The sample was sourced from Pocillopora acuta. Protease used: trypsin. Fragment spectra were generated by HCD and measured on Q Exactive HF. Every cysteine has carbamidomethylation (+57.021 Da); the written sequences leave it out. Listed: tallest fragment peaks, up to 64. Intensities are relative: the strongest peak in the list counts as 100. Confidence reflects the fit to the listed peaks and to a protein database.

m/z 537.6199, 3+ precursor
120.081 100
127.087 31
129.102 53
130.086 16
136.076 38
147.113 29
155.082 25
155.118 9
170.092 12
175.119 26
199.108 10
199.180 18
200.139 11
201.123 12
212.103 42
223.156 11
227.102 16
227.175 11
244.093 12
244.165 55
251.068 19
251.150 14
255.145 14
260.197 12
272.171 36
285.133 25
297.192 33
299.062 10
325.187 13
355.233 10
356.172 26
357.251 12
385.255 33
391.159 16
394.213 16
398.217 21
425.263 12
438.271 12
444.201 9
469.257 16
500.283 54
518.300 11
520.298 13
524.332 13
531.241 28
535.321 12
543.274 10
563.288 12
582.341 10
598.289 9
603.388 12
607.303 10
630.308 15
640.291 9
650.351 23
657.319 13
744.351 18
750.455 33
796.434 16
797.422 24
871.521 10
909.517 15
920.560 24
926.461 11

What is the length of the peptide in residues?
It has 13 residues.

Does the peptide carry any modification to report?
The answer is no.

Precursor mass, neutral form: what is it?
Subtract 1.00728 from the m/z and multiply the result by 3: 1609.838 Da.

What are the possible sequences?
* ILETVEEFDQFLK, 90%

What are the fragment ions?
120.081	Imm-F
129.102	y1-H2O
147.113	y1
797.422	y6
650.351	y5
199.180	a2
391.159	internal-FDQ
130.086	y1-NH3
535.321	y4
260.197	y2
227.175	b2
926.461	y7
518.300	y4-NH3

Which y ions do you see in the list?
y1, y2, y4, y5, y6 and y7.

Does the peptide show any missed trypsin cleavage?
Zero.

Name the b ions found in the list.
b2.